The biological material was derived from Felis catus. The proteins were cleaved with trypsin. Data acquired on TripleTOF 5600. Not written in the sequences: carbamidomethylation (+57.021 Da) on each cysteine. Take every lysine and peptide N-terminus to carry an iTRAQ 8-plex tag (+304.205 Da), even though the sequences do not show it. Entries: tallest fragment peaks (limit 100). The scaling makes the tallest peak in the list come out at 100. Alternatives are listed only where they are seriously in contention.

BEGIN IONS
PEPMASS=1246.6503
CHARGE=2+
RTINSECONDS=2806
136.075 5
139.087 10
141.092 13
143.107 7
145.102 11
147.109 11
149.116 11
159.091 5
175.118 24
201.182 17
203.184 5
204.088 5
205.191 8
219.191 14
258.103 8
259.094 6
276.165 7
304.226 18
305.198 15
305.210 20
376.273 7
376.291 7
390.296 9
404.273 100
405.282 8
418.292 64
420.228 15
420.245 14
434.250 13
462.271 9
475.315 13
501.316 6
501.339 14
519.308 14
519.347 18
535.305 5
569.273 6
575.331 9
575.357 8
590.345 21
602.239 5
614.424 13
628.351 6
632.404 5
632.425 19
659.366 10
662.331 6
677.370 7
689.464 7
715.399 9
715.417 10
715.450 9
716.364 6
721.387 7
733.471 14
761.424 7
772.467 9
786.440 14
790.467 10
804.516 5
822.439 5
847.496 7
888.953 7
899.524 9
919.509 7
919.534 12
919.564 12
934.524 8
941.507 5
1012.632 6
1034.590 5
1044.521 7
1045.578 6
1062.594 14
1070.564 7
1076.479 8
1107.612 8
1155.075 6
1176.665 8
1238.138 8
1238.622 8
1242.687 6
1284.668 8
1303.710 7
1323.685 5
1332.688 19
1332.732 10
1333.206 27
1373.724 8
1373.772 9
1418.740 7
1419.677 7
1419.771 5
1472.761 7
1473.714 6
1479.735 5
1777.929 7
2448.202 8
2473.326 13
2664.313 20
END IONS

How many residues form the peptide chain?
20 residues.

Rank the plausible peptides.
1. LTLTADTSTNTAYMELSSLR | confident

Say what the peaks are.
136.075 (immonium Y); 175.118 (y1); 305.210 (tag ion); 390.296 (a1); 418.292 (b1); 462.271 (y4); 501.339 (b2-18); 519.347 (b2); 575.357 (y5); 614.424 (b3-18); 632.425 (b3); 733.471 (b4); 804.516 (b5); 919.534 (b6); 1107.612 (b8); 1238.138 (precursor-17^2+)

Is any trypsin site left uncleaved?
Zero missed sites.

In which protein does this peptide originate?
IgH variable region (A0A291NGU1), residues 87 to 106; it is shared, with other genes numbering 6.

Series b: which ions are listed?
b1, b2, b3, b4, b5, b6 and b8.

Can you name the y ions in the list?
y1, y4 and y5.